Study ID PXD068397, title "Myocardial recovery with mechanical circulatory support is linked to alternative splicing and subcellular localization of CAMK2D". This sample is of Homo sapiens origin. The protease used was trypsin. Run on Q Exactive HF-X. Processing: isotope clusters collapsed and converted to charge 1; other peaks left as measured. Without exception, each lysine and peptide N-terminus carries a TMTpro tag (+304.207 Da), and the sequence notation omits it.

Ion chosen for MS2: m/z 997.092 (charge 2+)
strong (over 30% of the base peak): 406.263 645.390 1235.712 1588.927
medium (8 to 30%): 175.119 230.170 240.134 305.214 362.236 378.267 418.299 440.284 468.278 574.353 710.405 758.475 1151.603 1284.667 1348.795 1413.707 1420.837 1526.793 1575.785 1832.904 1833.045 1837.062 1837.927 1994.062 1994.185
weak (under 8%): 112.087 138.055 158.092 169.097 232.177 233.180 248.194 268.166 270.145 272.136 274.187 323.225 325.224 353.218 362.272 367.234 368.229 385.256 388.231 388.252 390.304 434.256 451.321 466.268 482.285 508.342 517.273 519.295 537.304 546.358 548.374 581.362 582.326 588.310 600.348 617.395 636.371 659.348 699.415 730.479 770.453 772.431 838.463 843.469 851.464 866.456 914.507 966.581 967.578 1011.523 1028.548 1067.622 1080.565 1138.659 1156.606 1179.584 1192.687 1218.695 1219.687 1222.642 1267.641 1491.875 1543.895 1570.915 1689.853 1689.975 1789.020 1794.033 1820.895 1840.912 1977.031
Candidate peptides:
1) TPAAIPATPVAVSQPIR: 99%
PTMs: only the fixed ones | Calculated mass: 1992.1693 Da | Share of listed intensity explained: 44% | Protein's organism: Homo sapiens | Order taken from the database: P2-A3, P9-V10, S13-Q14, P15-I16
Fragment ions: immonium R-NH3 112.087, y1-NH3 158.092, y1 175.119, int. PAA 240.134, int. PVA 268.166, int. PAT 270.145, intact tag 305.214, int. PAAI 353.218, int. PVAV 367.234, y3-NH3 368.229, a1 378.267, y3 385.256, b1 406.263, int. PATPV 466.268, int. PATPVA 537.304, a3 546.358, b3 574.353, int. PVAVSQ 582.326, y5 600.348, a4 617.395, b4 645.390, y6 699.415, a5 730.479, b5 758.475, y7 770.453, y9 966.581, y10 1067.622, y11 1138.659, y12-NH3 1218.695, y12 1235.712, y13 1348.795